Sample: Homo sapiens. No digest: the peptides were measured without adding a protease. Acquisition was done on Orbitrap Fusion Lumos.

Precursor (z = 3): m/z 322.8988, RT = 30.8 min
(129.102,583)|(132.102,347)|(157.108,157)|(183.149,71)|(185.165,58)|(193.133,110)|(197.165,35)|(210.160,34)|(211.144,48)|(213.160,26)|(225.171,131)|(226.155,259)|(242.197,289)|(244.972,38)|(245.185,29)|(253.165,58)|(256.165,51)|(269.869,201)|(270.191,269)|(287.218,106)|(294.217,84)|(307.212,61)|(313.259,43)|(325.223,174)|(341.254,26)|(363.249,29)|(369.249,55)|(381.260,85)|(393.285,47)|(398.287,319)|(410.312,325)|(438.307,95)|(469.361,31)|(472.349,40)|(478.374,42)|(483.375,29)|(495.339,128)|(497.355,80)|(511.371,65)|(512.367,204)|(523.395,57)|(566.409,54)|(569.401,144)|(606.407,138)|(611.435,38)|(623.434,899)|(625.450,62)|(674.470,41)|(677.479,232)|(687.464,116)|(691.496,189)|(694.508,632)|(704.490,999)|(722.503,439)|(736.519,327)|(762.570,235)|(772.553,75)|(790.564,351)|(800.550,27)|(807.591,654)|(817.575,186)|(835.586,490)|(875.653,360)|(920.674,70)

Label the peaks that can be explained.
[(704.490, "b6-H2O"), (623.434, "b5"), (807.591, "a7"), (694.508, "a6"), (835.586, "b7"), (722.503, "b6"), (132.102, "y1"), (398.287, "b3"), (242.197, "a2"), (270.191, "b2"), (226.155, "internal KP"), (817.575, "b7-H2O"), (325.223, "internal PKV"), (569.401, "y5"), (606.407, "b5-NH3"), (495.339, "b4"), (438.307, "internal PKVL"), (381.260, "b3-NH3"), (253.165, "b2-NH3"), (185.165, "internal VL-CO"), (472.349, "y4"), (245.185, "y2"), (341.254, "internal KVL"), (213.160, "internal VL")]

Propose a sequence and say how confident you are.
RLKPKVLL
Confidence in the match: 99%
Competing matches: none

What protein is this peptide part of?
Integrator complex subunit 1 (INTS1, Q8N201), residues 413 to 420.

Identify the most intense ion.
m/z: 704.490 | Ion: b6-H2O | Description: the first 6 residues (RLKPKV), charge 1+ after loss of water

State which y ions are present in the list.
y1, y2, y4 and y5.

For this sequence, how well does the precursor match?
The deviation from the calculated m/z of 322.8989 is -0.4 ppm.